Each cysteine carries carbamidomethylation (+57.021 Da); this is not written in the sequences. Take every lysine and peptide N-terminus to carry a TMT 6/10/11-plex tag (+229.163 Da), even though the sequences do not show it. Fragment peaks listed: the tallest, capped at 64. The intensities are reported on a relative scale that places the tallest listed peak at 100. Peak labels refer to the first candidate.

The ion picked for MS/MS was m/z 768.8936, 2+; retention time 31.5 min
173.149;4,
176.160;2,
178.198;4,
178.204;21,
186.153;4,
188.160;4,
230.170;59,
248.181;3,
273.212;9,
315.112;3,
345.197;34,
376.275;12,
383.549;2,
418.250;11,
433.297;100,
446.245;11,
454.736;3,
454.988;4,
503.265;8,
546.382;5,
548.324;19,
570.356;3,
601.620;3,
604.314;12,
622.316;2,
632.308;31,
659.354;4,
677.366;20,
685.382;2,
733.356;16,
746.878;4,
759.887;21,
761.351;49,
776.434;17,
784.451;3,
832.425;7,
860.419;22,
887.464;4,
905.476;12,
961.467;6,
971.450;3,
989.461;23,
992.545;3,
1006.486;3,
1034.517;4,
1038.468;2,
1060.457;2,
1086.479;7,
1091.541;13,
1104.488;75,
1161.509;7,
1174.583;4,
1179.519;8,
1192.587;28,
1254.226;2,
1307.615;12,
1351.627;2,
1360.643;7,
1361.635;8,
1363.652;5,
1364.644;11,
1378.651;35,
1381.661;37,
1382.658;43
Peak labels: 376.275 = y1 +K; 433.297 = y2 +G; 548.324 = y3 +D; 677.366 = y4 +E; 776.434 = y5 +V; 905.476 = y6 +E; 1034.517 = y7 +E; 1091.541 = y8 +G; 1192.587 = y9 +T; 345.197 = b1 +D; 446.245 = b2 +T; 503.265 = b3 +G; 632.308 = b4 +E; 761.351 = b5 +E; 860.419 = b6 +V; 989.461 = b7 +E; 1104.488 = b8 +D; 1161.509 = b9 +G; 659.354 = y4-18; 887.464 = y6-18; 1174.583 = y9-18; 971.450 = b7-18; 1086.479 = b8-18; 418.250 = a2; 604.314 = a4; 733.356 = a5; 832.425 = a6; 961.467 = a7; 759.887 = precursor-18(2+); 230.170 = whole tag
Possible peptides:
1. DTGEEVEDGK | very high
Mods: only the fixed ones; Elemental formula: C58[13C]8H107N13[15N]2O26; Error: +0.4 ppm; Intensity explained: 71%; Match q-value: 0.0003; Taxon: Mus musculus; Observed mass: 1535.773 Da

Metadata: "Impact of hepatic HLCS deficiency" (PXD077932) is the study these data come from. Derived from Mus musculus. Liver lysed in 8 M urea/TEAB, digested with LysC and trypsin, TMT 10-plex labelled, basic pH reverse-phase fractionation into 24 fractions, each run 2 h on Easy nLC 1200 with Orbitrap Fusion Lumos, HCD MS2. Recorded for this sample: run type: fraction series; material: liver; genotype: Hlcs floxed; time: 24 h fasted; tmt mix: eGFP-injected control and iCre-injected Hlcs liver knockout; fraction: 17. enzyme=trypsin. Acquisition: HCD on Orbitrap Fusion Lumos.